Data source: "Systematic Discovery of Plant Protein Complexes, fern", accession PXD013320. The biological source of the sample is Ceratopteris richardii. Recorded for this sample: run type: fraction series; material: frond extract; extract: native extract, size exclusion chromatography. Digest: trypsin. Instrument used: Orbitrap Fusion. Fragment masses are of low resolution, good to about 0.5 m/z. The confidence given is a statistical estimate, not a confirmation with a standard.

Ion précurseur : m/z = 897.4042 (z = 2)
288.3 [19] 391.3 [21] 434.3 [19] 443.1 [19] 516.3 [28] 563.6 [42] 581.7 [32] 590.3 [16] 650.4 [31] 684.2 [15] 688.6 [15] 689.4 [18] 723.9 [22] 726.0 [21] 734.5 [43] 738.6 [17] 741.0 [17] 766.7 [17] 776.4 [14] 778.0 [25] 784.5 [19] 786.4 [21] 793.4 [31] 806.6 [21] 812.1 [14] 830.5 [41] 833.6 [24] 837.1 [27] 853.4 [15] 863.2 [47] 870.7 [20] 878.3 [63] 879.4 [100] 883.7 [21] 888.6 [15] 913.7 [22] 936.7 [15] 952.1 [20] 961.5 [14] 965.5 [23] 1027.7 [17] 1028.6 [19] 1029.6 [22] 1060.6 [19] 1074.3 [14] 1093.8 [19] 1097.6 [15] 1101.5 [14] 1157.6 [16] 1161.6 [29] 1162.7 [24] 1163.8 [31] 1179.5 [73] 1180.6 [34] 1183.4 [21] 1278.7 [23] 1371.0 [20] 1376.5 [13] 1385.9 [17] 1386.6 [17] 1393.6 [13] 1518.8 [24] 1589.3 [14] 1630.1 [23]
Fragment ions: {"391.3": "y3", "516.3": "b5", "590.3": "y11++", "734.5": "y7", "830.5": "b8", "863.2": "y8", "888.6": "precursor-H2O++", "1060.6": "b10", "1161.6": "b11", "1162.7": "b11 isotope", "1179.5": "y11", "1180.6": "y11 isotope", "1278.7": "y12", "1376.5": "y13-NH3", "1386.6": "b14-NH3", "1393.6": "y13", "1518.8": "b15"}
Rank 1: AVTEDVSQTETGNAN[Deamidated]EK [75%]; AVTEDVSQTETGN[Deamidated]ANEK [20%]
Positional isomers that this scan does not fully resolve.
Source protein: S1 motif domain-containing protein (KP509_32G048200, A0A8T2QT36)
Location: 558-574
Organism: Ceratopteris richardii
Measured neutral mass: 1792.794 Da